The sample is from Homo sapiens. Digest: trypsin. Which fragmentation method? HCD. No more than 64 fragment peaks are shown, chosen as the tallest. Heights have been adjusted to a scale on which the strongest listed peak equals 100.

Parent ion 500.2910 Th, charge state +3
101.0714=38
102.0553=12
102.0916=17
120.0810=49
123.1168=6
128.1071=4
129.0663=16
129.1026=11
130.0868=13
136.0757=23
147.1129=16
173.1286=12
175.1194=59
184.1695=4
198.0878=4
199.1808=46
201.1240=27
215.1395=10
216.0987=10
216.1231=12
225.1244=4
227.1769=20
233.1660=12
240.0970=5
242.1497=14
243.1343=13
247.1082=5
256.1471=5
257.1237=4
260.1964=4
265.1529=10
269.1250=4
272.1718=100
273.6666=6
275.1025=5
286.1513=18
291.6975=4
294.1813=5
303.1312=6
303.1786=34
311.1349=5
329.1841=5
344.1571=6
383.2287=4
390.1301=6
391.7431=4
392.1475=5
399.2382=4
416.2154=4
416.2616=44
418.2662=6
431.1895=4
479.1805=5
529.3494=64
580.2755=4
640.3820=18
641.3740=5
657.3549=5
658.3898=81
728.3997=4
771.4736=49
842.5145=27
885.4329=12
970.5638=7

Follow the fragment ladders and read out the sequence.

For precursor m/z 500.2910 and charge 3+: neutral mass 1497.851 Da.

y-ion series, C-terminus onward, starting at 19.018 (water plus a proton):
y1 175.1194: +156.1016 = R
y2 303.1786: +128.0592 = Q
y3 416.2616: +113.0830 = L/I
y4 529.3494: +113.0878 = L/I
y5 658.3898: +129.0404 = a gap consistent with E
y6 771.4736: +113.0838 = L/I
y7 842.5145: +71.0409 = A
y8 970.5638: +128.0493 = Q
Gap from the last y ion to MH+: 528.29 = residues left unassigned

Stepping through the b ions from the N-terminus, beginning from a proton (1.007):
b2 227.1769: +226.1696 = a gap consistent with L/I + L/I
b(n) 657.3549: +430.1780 = residues left unassigned
b(n) 728.3997: +71.0448 = A

Given the precursor mass, the b ion at 227.1769 and the y ion at 970.5638 break bonds that are 302.13 apart: residues left unassigned

That gives [gap 226.1696][gap 302.13]QAL[gap 129.0404]LLQR; these steps do not settle the rest. Read L as L or I.

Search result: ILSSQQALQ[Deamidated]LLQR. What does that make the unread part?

IL weighs 226.168, for the gap of 226.1696.
SSQ weighs 302.123, for the gap of 302.13.
Q[Deamidated] weighs 129.043, for the gap of 129.0404.
Total: 1497.851 Da calculated, 1497.851 Da from the precursor.

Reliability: 0.99
Assignments:
- 175.1194: y1
- 303.1786: y2
- 416.2616: y3
- 529.3494: y4
- 658.3898: y5
- 771.4736: y6
- 842.5145: y7
- 970.5638: y8
- 227.1769: b2
- 657.3549: b6
- 728.3997: b7
- 286.1513: y2-NH3
- 399.2382: y3-NH3
- 641.3740: y5-NH3
- 383.2287: b4-H2O
- 199.1808: a2
- 173.1286: internal LS-CO
- 198.0878: internal SQ-H2O
- 201.1240: internal LS
- 215.1395: internal LQ[Deamidated]-CO
- 216.0987: internal SQ
- 242.1497: internal LQ
- 243.1343: internal LQ[Deamidated]
- 257.1237: internal QQ
- 303.1312: internal SSQ
- 344.1571: internal SQQ
- 416.2154: internal LSSQ
- 431.1895: internal SSQQ
- 101.0714: Q immonium